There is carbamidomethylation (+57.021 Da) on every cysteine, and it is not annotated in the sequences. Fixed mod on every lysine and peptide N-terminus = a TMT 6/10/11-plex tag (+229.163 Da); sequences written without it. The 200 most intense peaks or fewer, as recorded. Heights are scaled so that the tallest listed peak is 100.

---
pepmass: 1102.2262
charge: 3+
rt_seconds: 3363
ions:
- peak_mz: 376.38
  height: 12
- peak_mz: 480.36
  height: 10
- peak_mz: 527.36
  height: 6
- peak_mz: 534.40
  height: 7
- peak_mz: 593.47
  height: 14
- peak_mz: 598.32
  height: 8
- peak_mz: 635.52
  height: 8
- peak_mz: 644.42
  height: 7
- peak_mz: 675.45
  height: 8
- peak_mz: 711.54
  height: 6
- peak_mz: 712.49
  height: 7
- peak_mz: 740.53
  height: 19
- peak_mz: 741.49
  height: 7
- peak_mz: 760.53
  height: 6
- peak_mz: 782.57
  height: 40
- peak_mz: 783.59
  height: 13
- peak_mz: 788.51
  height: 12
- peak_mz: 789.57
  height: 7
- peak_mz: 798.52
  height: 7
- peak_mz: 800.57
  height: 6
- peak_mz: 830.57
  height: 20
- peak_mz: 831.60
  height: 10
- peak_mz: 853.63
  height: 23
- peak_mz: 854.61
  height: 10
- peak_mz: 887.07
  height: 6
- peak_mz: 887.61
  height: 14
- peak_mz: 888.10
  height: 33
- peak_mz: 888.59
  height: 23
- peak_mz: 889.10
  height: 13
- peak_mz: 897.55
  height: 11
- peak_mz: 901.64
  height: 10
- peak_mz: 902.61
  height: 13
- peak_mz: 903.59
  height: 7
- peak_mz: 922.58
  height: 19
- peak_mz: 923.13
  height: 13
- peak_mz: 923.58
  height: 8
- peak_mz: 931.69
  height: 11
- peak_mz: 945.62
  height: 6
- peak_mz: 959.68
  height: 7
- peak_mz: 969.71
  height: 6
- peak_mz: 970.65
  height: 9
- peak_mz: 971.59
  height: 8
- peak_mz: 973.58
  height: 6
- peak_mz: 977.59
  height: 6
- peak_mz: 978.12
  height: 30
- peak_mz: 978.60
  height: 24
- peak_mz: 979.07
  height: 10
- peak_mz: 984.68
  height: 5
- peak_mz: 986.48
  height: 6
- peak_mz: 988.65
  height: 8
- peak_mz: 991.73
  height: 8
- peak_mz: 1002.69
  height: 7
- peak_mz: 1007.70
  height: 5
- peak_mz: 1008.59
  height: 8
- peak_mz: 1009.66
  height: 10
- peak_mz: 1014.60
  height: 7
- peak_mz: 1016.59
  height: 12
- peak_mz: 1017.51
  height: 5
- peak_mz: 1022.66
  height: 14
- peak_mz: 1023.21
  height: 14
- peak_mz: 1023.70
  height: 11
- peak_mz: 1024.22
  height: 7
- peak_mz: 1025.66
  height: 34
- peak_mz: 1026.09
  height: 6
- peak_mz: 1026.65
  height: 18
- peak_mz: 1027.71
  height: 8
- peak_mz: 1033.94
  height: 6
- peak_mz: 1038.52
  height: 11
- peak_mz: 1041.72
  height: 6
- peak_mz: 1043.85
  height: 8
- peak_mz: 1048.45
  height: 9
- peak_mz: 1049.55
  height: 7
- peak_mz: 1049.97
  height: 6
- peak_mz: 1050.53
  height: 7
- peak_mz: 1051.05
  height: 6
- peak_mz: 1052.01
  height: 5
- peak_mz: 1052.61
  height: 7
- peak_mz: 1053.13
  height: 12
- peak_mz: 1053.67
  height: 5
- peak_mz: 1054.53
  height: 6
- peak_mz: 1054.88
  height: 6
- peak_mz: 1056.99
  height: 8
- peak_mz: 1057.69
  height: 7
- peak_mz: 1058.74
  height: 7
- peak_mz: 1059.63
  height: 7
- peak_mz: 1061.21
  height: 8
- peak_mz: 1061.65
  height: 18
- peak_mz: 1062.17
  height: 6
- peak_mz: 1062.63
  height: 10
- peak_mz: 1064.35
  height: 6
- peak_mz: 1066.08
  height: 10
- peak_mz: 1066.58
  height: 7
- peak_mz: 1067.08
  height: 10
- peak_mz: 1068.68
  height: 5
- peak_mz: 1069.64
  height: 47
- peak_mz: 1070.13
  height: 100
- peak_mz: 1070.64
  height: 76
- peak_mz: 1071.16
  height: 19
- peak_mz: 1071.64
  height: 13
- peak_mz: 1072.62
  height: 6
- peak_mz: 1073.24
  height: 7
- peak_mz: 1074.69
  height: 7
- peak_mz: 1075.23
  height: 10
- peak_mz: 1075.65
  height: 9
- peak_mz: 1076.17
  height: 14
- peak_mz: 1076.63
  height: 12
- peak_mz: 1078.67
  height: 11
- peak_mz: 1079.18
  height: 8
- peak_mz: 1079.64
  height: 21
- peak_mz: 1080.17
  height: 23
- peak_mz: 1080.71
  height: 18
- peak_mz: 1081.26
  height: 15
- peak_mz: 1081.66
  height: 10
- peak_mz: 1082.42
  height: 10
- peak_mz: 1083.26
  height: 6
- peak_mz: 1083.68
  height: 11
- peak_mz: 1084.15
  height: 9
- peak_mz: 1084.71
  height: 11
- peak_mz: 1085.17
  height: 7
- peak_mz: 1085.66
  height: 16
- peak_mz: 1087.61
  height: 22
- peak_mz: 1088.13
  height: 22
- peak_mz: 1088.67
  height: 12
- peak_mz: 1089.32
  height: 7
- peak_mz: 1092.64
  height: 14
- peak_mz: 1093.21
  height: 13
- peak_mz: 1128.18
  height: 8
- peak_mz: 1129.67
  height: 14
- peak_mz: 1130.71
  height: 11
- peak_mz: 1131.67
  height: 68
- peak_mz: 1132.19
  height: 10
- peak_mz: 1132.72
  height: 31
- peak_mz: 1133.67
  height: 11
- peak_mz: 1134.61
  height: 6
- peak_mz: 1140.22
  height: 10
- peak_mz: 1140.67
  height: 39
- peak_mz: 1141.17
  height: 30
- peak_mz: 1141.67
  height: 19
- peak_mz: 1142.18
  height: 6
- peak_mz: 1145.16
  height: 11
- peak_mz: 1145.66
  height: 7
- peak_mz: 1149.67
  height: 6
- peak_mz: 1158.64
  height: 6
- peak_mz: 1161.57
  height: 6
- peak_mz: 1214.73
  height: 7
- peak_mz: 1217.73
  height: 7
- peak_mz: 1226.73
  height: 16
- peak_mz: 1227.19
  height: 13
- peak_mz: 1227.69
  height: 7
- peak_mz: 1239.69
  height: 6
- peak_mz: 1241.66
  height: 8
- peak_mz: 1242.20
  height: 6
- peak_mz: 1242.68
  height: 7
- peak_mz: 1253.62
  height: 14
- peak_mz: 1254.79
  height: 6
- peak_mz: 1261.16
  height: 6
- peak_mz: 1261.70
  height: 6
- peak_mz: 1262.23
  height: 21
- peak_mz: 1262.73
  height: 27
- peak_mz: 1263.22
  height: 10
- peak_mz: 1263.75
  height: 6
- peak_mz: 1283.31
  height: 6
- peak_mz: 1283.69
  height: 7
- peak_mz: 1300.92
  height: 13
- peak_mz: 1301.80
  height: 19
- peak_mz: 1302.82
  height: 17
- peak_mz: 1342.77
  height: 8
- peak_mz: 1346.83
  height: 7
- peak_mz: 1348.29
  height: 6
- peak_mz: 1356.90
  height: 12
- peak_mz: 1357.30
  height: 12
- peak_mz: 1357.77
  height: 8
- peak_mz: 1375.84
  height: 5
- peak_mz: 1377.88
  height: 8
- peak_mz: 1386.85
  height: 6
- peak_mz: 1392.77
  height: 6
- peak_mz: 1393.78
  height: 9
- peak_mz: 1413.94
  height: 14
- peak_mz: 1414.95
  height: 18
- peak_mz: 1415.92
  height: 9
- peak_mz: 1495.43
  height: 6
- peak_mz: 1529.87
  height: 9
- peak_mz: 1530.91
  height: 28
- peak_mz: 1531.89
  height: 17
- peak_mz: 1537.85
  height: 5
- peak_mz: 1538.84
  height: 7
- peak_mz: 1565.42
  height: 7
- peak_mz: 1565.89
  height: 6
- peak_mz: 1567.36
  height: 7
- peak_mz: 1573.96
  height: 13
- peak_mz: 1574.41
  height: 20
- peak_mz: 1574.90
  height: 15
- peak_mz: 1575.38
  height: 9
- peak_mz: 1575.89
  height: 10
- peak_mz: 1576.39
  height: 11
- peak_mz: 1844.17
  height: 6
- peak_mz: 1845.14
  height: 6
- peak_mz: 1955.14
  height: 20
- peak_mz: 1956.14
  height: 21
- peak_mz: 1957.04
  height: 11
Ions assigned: y1 (376.38), b2 (480.36), y3 (534.40), b3 (593.47), y4 (635.52), b4 (740.53), b4 isotope (741.49), y5 (782.57), y5 isotope (783.59), b10 2+ (830.57), b5 (853.63), b5 isotope (854.61), b11 2+ (887.61), y6 (897.55), y7-H2O (1008.59), b6 (1016.59), b6 isotope (1017.51), y16 2+ (1087.61), b7 (1131.67), b16 2+ (1140.22), y17 2+ (1145.16), y18 2+ (1226.73), b18 2+ (1262.23), y19 2+ (1283.31), y20 2+ (1356.90)
Best candidate: SYIFIYDGNKNSTTTDQ[+0.9840]N[+0.9840]FTSAK
How sure: 70%
Other candidates: SYIFIYDGNKN[+0.9840]STTTDQN[+0.9840]FTSAK (20%)
The doubt is over which residue is modified.

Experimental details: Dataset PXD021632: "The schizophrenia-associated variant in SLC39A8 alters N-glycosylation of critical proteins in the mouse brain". The study asks whether the schizophrenia-associated A391T variant of the manganese transporter SLC39A8 changes protein N-glycosylation in the brain, using homozygous knock-in mice compared with wild type. Cortex N-glycopeptides from several mice were enriched, TMT-labelled, pooled and fractionated by high-pH reversed phase. These runs are fractions of one multiplexed pool. Conditions of this sample: organism: Mus musculus; material: cerebral cortex; time: adult; extract: N-glycopeptides (HILIC and multi-lectin enrichment, PNGase F deglycosylated); fraction: 12. The proteins were cleaved with trypsin. Spectra were recorded on Orbitrap Fusion Lumos using CID fragmentation. MS2 resolution: low (0.5 m/z tolerance).